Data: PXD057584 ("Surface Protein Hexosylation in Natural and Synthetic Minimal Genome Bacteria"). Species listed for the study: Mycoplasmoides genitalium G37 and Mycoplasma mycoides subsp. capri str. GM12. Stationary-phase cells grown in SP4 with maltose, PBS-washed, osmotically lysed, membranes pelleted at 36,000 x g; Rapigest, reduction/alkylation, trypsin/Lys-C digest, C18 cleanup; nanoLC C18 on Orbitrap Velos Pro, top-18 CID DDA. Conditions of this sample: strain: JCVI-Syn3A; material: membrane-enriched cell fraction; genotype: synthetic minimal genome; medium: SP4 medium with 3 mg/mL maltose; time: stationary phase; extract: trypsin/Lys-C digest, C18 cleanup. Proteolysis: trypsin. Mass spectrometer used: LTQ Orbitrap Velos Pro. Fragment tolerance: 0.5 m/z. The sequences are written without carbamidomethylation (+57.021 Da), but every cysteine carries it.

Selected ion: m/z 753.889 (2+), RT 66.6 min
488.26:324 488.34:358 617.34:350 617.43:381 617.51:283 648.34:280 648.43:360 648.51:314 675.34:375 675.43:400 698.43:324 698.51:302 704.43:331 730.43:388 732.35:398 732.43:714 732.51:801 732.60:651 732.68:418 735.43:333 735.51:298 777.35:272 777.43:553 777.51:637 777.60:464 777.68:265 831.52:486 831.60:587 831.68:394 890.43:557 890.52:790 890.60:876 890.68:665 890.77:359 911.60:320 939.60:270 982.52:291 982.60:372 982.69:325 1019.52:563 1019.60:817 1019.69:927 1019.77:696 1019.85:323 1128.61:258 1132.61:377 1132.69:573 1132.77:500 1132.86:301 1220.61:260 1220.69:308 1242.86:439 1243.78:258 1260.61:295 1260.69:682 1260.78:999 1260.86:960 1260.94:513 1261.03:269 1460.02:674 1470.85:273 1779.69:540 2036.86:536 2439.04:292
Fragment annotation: y6 (648.43); y7 +E (777.51); y8 +I (890.60); y9 +E (1019.69); y10 +L (1132.69); y11 +Q (1260.78); y12++ +M[Oxidation] (704.43); b4 (488.34); b5 +E (617.43); b6 +I (730.43)
Peptide candidates:
- VM[Oxidation]QLEIETSALEK, 90%
Modifications: oxidation on M2
Chemical formula: C64H111N15O24S
Cleavages seen: 7 of 12
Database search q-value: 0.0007
Neutral mass: 1505.763 Da
Residues whose order the peaks leave open: T8-K13